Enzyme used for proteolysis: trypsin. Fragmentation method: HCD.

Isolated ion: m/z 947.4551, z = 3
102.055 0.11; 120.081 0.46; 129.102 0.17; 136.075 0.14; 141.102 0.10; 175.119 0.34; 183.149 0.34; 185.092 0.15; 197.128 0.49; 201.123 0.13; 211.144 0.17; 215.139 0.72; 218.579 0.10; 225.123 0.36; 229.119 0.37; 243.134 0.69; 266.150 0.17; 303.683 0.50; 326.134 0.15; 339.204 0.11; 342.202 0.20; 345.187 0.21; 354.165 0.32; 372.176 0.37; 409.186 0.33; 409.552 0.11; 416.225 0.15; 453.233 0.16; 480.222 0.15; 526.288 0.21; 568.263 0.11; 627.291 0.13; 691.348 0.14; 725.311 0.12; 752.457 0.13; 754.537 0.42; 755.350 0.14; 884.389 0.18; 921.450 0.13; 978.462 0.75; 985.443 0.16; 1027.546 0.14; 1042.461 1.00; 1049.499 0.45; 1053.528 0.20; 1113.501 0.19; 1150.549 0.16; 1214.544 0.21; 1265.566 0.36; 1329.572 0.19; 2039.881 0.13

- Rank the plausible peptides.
    EIEVDSSPSVLEILDTAGTEQFASM[+15.9949]R [99%]

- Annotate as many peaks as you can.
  {"175.119": "y1", "409.186": "y3", "480.222": "y4", "627.291": "y5", "755.350": "y6", "884.389": "y7", "985.443": "y8", "1042.461": "y9", "1113.501": "y10", "1214.544": "y11", "1329.572": "y12", "243.134": "b2", "372.176": "b3", "345.187": "y3-64", "416.225": "y4-64", "691.348": "y6-64", "978.462": "y9-64", "1049.499": "y10-64", "1150.549": "y11-64", "1265.566": "y12-64", "225.123": "b2-18", "354.165": "b3-18", "453.233": "b4-18", "568.263": "b5-18", "102.055": "a1", "215.139": "a2", "185.092": "internal SP", "201.123": "internal EV-28", "229.119": "internal EV", "342.202": "internal IEV", "526.288": "internal PSVLE", "120.081": "imm(F)"}

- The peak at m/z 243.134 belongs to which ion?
  The annotation at m/z 243.134 is b2, which stands for the first 2 residues (EI), charge 1+.

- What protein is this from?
  Ras-related protein Rap-2a (RAP2A, P10114, Homo sapiens), residues 43 to 68; the same sequence is also encoded elsewhere (other genes: 5).

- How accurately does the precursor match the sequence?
  Since the calculated m/z is 947.4551, the error works out to 0.0 ppm.